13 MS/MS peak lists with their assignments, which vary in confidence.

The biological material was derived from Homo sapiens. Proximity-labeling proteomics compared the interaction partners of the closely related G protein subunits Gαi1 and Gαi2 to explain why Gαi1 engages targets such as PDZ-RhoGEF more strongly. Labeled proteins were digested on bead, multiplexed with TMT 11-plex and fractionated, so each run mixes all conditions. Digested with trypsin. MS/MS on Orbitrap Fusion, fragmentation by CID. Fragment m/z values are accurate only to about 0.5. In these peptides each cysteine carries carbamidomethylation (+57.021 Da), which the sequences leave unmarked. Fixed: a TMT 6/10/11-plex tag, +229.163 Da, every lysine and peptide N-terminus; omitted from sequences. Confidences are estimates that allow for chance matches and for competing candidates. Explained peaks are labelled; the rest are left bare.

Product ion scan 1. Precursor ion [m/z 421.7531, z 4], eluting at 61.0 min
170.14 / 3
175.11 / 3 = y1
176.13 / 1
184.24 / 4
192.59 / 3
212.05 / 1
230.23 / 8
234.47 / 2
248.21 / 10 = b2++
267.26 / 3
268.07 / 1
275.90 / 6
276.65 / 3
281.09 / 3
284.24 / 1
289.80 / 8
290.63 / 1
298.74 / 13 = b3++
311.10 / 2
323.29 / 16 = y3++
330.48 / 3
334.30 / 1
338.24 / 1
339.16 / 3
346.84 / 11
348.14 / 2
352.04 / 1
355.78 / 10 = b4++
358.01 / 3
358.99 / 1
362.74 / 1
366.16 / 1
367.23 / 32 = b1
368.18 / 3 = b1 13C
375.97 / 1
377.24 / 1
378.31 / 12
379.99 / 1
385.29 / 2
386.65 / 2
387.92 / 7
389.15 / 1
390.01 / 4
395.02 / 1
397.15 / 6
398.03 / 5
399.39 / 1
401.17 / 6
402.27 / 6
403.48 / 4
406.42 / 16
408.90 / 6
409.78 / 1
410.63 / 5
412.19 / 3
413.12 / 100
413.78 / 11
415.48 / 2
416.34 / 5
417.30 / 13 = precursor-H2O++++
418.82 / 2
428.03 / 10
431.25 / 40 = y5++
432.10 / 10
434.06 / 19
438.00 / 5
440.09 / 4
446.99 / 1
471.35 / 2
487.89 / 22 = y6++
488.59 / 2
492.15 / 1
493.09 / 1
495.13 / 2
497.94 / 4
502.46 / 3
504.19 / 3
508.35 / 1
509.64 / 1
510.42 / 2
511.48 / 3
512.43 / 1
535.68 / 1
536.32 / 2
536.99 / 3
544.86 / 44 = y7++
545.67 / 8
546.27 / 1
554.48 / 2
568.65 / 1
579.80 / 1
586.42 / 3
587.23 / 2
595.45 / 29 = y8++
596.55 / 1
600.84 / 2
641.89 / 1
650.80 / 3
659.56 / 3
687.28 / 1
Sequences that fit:
  HQTNISELKR (firm)
Monoisotopic mass: 1682.9833 Da; Backbone bonds with an ion: 7 of 9

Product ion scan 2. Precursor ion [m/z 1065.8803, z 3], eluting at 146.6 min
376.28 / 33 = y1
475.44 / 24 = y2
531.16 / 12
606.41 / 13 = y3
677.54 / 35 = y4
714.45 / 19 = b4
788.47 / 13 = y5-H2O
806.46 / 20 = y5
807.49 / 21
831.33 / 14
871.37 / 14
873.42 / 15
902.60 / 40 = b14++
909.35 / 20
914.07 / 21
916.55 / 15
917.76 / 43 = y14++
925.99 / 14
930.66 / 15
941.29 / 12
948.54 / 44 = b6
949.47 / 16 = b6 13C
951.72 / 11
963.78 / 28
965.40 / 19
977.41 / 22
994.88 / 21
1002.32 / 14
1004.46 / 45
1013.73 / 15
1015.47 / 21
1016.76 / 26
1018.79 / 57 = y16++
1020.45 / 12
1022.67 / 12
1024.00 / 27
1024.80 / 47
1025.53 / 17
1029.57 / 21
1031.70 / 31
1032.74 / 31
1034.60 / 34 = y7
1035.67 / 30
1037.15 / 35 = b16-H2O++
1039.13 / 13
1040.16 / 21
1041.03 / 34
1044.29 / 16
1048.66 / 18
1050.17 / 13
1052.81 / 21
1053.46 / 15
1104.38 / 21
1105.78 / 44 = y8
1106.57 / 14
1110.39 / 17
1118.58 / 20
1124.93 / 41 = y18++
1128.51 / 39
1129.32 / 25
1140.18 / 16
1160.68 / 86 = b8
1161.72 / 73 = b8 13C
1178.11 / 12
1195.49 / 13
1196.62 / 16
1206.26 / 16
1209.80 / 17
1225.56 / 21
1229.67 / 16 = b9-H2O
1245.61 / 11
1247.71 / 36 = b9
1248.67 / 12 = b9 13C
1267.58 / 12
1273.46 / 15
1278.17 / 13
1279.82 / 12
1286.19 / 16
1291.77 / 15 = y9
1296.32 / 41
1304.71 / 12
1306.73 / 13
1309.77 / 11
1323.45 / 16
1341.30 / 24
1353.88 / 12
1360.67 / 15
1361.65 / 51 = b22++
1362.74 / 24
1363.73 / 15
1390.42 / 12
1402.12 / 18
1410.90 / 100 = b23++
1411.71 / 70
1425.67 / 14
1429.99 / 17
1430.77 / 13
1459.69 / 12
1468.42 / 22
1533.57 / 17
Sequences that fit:
  NEIQSFLVSDPENTTWADIEAMVK (firm)
Monoisotopic mass: 3194.6211 Da; Backbone bonds with an ion: 14 of 23

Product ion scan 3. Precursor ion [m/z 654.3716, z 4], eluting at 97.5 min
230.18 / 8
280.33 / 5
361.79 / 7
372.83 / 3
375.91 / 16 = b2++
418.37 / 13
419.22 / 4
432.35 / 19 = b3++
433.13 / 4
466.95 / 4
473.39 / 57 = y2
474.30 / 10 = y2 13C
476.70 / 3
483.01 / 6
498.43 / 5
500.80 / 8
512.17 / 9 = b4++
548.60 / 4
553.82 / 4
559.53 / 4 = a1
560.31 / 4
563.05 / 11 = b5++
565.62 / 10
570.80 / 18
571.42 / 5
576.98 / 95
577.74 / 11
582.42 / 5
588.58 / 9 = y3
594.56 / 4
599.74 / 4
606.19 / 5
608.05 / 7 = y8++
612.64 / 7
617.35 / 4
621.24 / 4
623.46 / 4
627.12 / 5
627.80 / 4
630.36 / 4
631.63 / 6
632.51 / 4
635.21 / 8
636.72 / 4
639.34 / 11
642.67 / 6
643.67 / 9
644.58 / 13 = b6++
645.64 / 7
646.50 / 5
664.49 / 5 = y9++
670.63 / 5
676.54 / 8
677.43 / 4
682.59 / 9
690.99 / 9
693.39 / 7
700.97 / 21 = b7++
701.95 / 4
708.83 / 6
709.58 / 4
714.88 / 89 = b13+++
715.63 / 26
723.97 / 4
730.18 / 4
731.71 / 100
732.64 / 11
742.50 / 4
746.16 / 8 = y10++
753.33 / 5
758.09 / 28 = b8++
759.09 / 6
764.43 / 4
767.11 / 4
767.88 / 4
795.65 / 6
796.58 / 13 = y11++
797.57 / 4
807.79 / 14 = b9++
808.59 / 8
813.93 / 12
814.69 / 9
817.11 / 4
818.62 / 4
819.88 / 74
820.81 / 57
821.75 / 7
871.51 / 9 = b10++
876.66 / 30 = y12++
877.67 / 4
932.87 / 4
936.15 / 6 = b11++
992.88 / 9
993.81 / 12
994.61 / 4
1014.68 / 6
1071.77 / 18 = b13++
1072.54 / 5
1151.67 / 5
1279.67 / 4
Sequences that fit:
  KYICTYINVQERDPK (firm)
Monoisotopic mass: 2613.4557 Da; Backbone bonds with an ion: 12 of 14

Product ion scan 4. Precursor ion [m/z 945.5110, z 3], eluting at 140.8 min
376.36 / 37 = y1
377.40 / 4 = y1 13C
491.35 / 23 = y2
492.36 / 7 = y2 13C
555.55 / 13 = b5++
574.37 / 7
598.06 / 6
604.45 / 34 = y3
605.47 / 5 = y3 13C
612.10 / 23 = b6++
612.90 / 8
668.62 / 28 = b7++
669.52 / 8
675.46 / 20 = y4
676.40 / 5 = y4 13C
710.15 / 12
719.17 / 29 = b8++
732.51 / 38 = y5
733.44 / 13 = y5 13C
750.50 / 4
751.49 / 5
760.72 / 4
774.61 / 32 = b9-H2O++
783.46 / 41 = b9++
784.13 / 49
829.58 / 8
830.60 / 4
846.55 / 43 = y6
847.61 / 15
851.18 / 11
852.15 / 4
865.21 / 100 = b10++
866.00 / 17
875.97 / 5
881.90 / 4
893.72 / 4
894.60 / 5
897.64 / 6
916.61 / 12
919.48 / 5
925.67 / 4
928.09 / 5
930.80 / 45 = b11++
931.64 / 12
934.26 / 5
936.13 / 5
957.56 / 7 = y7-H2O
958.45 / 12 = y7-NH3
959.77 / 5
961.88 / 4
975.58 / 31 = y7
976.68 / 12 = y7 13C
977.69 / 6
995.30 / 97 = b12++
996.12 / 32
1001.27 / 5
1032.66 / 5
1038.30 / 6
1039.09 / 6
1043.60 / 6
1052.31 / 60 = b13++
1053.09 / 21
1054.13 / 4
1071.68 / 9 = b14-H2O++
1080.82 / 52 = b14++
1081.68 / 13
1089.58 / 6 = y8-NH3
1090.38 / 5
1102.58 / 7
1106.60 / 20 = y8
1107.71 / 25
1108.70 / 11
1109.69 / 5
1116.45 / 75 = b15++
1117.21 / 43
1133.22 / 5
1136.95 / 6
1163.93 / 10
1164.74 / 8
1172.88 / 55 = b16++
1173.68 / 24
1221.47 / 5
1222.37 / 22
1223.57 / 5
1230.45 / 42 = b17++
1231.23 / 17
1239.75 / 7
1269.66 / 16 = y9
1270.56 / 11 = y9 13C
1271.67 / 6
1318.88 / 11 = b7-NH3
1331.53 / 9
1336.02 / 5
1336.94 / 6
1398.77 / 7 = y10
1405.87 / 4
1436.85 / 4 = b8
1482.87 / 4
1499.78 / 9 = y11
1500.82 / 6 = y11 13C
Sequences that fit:
  YKPMMIITEYMENGALDK (firm)
Monoisotopic mass: 2833.5037 Da; Backbone bonds with an ion: 13 of 17

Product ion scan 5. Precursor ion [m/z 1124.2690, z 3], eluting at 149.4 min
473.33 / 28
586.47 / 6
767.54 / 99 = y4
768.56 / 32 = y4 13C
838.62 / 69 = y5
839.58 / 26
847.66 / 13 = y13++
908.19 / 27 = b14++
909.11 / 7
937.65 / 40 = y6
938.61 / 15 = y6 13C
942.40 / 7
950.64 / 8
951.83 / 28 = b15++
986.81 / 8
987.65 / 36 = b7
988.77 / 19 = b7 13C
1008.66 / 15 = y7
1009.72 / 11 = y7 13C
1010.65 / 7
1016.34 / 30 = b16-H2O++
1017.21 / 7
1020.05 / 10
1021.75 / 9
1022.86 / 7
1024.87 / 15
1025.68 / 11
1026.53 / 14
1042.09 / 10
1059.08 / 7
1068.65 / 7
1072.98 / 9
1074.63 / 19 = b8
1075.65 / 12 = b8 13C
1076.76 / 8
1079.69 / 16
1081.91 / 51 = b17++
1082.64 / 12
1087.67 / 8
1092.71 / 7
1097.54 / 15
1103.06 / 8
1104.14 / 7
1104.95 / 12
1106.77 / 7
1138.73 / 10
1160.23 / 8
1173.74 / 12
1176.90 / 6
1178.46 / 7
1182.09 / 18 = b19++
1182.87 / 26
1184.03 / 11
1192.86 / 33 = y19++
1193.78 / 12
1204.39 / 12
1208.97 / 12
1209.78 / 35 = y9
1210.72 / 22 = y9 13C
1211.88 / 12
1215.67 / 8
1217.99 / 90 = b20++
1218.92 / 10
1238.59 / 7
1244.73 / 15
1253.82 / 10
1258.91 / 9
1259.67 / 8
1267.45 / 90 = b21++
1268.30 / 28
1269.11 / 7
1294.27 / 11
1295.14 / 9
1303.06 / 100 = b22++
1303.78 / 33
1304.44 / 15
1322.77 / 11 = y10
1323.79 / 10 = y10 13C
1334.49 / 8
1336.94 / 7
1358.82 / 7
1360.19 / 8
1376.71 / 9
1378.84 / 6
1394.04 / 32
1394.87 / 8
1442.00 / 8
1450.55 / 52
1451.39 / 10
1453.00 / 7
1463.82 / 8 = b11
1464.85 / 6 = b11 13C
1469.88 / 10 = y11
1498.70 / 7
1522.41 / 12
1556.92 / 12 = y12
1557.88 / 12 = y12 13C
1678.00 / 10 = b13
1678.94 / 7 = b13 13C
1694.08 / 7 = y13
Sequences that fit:
  VLTLSEDSPYETLHSFISNAVAPFFK (firm)
Monoisotopic mass: 3369.7902 Da; Backbone bonds with an ion: 12 of 25

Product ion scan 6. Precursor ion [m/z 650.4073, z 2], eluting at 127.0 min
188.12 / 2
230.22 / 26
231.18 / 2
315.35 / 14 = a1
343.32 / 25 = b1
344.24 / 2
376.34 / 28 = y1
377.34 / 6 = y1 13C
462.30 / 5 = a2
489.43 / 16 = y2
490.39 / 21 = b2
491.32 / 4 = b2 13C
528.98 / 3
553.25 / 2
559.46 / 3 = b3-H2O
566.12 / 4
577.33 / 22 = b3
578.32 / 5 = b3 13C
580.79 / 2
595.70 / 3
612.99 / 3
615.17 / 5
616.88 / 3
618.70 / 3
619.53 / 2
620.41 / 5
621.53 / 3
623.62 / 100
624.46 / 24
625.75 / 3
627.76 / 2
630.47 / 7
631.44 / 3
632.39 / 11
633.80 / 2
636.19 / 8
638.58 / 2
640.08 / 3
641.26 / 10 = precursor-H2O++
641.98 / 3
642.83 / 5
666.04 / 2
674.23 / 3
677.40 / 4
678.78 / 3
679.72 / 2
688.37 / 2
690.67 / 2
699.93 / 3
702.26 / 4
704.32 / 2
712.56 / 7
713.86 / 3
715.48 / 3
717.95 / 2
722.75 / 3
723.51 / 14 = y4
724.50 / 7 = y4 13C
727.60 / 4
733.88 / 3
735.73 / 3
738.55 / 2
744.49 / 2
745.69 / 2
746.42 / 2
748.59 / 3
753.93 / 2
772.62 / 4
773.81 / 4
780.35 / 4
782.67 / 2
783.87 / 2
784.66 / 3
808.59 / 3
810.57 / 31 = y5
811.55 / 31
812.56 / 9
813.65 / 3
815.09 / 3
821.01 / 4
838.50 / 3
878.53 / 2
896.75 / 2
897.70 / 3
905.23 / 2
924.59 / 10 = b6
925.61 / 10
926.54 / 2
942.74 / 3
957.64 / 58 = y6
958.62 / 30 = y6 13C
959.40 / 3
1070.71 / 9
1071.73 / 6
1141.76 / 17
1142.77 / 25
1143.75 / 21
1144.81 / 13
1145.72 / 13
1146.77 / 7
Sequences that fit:
  LFSSFLK (tentative)
  IFSAYIK (speculative)

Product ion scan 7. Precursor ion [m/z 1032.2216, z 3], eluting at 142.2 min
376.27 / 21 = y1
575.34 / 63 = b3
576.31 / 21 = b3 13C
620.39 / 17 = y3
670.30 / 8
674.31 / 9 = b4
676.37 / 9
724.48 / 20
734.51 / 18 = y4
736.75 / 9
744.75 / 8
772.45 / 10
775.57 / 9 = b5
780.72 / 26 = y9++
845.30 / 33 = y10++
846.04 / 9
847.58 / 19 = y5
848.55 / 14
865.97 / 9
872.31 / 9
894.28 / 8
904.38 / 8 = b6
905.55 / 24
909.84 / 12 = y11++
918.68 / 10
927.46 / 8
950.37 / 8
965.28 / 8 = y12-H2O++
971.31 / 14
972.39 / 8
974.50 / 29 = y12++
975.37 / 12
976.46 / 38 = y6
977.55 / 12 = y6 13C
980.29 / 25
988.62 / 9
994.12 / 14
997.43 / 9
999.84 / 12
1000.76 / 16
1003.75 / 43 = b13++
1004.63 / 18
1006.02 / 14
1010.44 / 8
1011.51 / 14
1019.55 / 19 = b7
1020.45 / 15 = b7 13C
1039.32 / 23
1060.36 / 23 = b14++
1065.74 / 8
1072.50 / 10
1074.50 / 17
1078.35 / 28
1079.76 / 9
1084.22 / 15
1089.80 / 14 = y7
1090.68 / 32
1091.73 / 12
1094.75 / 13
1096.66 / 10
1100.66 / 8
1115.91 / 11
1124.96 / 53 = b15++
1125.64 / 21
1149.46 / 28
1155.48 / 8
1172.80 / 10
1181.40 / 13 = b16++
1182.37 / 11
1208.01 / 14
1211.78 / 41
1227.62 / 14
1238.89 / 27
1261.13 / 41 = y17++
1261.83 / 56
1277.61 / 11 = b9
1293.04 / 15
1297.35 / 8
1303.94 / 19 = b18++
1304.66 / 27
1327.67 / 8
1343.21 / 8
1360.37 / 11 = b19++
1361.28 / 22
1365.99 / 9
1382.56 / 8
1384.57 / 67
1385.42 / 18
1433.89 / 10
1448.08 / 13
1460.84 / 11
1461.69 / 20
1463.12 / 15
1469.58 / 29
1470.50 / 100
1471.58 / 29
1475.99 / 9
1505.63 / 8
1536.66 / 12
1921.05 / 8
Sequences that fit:
  VMDVTEDEEEEIKLEINMLK (firm)
Monoisotopic mass: 3093.6434 Da; Backbone bonds with an ion: 16 of 19

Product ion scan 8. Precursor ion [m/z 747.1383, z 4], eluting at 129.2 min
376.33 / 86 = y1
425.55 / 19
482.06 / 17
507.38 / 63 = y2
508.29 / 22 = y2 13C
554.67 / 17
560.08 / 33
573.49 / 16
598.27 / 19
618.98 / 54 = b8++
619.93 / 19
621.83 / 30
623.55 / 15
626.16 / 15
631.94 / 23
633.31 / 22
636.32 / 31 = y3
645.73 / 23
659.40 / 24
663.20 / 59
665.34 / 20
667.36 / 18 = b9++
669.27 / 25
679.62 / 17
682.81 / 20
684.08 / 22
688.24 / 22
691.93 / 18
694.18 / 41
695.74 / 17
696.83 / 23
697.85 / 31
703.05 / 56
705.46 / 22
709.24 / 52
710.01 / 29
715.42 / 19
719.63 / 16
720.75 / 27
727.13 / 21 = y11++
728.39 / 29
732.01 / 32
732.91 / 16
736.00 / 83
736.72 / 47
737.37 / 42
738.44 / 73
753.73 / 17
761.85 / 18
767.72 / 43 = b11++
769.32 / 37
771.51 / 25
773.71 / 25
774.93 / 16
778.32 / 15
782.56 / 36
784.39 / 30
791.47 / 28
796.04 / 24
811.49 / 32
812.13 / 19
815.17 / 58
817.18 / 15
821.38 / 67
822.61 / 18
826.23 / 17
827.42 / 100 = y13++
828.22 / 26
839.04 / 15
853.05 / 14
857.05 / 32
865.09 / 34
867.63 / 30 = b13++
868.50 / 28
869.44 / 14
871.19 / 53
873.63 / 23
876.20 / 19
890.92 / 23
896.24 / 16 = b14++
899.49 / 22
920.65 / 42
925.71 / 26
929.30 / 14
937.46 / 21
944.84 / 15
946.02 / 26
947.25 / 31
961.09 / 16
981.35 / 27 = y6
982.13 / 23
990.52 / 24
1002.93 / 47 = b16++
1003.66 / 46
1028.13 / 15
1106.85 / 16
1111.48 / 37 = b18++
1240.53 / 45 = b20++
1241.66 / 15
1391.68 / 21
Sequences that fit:
  TCYPLESRPSLSLGTITDEEMK (firm)
Monoisotopic mass: 2984.5241 Da; Backbone bonds with an ion: 10 of 21

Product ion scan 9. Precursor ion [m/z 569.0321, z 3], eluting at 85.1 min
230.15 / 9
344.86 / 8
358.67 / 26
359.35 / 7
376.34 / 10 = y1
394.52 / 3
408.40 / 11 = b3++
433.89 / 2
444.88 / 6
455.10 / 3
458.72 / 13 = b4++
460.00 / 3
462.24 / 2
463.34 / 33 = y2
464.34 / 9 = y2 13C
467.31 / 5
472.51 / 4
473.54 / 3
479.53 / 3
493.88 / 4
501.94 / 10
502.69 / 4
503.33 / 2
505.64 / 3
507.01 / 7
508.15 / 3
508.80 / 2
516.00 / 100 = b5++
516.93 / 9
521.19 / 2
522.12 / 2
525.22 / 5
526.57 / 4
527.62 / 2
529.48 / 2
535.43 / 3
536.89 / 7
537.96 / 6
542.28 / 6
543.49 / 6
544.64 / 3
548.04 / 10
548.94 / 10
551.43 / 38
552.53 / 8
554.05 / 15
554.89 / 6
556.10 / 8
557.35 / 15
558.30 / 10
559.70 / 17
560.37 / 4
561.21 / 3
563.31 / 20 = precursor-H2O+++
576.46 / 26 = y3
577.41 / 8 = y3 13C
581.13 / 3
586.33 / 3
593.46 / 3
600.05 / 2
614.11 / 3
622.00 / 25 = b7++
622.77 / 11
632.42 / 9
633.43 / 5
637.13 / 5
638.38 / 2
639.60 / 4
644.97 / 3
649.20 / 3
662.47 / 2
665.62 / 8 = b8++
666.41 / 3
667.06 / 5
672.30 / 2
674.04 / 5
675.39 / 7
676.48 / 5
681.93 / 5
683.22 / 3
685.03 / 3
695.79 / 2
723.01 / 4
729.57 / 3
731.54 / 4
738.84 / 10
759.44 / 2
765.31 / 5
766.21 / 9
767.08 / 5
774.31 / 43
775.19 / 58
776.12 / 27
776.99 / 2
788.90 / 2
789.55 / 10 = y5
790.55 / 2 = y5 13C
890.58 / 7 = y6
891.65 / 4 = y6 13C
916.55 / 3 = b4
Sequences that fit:
  KEVTNVISK (firm)
Monoisotopic mass: 1704.0754 Da; Backbone bonds with an ion: 6 of 8

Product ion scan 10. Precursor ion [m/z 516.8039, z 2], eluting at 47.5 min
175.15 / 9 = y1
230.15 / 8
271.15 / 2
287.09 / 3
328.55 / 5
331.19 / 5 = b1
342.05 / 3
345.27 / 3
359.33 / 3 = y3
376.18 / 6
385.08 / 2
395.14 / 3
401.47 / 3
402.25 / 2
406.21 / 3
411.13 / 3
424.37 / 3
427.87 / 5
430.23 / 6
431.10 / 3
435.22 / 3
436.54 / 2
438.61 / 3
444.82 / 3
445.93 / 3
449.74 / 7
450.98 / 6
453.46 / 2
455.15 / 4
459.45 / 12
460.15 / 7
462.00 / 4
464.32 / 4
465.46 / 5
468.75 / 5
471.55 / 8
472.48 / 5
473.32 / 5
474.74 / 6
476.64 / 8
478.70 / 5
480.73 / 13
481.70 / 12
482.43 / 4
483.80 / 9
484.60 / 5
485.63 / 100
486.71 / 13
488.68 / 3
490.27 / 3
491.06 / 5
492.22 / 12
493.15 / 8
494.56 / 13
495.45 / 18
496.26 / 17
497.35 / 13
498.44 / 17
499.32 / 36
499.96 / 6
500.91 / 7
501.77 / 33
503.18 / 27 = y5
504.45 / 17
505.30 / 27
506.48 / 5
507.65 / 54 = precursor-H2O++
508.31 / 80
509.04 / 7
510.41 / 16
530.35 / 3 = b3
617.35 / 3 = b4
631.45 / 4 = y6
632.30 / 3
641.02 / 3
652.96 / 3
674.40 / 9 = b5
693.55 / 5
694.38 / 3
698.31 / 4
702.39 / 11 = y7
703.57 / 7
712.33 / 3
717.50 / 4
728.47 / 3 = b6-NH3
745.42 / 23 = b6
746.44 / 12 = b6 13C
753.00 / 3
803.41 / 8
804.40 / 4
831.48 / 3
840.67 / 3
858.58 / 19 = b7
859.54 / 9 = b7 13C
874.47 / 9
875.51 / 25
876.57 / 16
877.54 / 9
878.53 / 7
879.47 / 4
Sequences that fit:
  TAQSGALR (firm)
Monoisotopic mass: 1031.5926 Da; Backbone bonds with an ion: 7 of 7

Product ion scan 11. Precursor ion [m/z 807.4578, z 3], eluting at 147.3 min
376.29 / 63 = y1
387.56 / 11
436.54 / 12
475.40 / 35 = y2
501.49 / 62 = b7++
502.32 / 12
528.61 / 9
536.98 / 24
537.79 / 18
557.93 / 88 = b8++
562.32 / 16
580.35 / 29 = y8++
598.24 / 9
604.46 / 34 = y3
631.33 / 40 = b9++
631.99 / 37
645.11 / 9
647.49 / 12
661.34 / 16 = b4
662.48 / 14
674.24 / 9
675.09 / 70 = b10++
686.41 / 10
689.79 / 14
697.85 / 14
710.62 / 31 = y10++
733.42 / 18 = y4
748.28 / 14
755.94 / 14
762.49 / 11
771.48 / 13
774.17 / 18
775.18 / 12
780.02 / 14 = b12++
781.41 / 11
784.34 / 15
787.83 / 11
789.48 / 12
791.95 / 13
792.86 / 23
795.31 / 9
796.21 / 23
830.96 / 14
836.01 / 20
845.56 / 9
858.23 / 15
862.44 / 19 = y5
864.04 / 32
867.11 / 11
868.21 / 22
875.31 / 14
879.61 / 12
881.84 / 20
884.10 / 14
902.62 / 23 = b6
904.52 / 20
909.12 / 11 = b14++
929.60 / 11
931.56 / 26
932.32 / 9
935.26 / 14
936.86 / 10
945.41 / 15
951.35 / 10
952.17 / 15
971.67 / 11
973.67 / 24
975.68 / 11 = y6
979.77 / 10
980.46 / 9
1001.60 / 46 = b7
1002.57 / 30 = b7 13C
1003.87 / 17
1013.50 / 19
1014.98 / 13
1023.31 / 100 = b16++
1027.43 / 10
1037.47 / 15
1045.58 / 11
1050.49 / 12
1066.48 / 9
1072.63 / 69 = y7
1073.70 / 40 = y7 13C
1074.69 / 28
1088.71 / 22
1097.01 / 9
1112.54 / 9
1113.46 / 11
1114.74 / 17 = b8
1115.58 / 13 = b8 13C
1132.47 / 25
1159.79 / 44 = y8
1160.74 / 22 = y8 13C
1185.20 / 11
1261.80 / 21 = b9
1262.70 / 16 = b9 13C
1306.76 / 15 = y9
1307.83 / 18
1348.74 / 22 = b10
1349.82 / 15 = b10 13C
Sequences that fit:
  CSALLQVIFSPLEEEVK (firm)
Monoisotopic mass: 2419.3438 Da; Backbone bonds with an ion: 12 of 16

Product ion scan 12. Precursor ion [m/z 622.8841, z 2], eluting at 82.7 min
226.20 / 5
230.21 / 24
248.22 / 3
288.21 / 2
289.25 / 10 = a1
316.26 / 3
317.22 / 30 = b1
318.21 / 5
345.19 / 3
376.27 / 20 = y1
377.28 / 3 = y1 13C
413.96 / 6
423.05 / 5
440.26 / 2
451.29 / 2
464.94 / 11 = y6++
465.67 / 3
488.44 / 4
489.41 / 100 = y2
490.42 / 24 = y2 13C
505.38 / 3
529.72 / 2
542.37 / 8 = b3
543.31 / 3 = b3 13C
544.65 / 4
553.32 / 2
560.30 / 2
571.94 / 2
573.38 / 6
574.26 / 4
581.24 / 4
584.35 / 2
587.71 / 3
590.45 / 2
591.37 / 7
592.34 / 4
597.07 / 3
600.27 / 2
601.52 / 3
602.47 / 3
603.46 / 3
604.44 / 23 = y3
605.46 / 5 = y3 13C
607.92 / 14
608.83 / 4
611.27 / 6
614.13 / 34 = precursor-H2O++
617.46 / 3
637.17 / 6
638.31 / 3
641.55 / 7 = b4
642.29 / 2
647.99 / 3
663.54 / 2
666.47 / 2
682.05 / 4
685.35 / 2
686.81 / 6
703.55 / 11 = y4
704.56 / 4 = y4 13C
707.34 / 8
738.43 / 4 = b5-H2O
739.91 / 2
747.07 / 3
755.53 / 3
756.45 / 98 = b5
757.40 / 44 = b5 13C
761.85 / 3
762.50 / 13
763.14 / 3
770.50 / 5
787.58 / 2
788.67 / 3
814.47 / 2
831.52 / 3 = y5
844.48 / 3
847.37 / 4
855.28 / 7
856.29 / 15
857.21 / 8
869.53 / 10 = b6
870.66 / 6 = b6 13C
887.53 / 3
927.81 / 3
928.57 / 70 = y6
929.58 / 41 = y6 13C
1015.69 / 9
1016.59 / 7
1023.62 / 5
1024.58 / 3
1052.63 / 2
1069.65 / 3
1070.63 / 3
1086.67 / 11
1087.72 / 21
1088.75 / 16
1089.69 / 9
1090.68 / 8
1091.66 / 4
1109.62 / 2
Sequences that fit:
  SPQVDIK (firm)
Monoisotopic mass: 1243.7542 Da; Backbone bonds with an ion: 6 of 6

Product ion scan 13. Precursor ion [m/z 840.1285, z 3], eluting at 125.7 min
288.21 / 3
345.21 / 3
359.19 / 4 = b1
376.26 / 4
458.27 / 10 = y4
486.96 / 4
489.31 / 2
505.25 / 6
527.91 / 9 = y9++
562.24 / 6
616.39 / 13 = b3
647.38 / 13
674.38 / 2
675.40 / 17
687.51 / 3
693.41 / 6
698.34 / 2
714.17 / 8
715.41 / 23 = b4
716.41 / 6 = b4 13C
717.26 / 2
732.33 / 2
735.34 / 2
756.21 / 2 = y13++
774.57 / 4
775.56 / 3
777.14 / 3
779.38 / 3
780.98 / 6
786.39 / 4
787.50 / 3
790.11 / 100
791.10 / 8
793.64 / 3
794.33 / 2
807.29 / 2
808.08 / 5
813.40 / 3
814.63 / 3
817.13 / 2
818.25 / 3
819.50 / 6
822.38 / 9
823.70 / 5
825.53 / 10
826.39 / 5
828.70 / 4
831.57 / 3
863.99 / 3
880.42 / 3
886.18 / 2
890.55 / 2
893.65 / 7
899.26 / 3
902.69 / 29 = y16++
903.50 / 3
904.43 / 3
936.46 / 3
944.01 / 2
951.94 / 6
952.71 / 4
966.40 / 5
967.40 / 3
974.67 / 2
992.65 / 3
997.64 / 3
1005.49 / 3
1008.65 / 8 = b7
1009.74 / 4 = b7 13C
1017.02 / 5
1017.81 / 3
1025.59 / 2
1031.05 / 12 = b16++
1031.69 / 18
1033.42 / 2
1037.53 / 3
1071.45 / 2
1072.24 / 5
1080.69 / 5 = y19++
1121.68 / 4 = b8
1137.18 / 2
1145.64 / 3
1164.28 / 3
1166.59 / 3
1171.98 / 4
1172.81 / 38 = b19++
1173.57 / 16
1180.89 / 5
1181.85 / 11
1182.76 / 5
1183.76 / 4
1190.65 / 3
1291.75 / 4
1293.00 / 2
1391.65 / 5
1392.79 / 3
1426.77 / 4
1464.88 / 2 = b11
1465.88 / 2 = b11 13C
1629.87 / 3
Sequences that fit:
  EQEVPPVIITETPLREPADR (firm)
Monoisotopic mass: 2517.3642 Da; Backbone bonds with an ion: 8 of 19